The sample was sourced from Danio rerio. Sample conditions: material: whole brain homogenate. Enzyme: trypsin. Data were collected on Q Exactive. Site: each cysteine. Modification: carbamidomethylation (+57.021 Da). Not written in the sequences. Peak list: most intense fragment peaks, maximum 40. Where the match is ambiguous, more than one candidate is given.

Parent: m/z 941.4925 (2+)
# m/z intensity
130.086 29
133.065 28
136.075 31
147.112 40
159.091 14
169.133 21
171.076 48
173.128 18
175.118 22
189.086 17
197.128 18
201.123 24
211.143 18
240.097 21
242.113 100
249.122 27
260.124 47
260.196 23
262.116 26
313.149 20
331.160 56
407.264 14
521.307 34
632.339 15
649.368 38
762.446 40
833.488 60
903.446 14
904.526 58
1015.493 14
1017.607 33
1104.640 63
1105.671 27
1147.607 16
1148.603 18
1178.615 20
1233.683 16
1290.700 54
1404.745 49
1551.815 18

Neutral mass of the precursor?
1880.970 Da, found by subtracting 1.00728 from the m/z and multiplying the difference by 2.

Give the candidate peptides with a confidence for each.
STAAFNGESLAALQNFLK (prob. 0.99)

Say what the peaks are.
242.113: b3-H2O; 1104.640: y10; 833.488: y7; 904.526: y8; 331.160: b4; 1290.700: y12; 1404.745: y13; 171.076: b2-H2O; 260.124: b3; 762.446: y6; 147.112: y1; 649.368: y5; 521.307: y4; 1017.607: y9; 130.086: y1-NH3; 262.116: int(FN); 201.123: int(SL); 260.196: y2; 313.149: b4-H2O; 173.128: int(SL-CO); 1551.815: y14; 189.086: b2; 1233.683: y11; 632.339: y5-NH3; 407.264: y3

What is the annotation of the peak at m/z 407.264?
m/z 407.264 is assigned as y3, that is, the last 3 residues (FLK), charge 1+.

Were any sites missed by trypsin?
None were missed.

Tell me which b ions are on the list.
b2, b3 and b4.

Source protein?
Si:ch211-133n4.4 (si:ch211-133n4.4, Q08BC3), residues 233 to 250.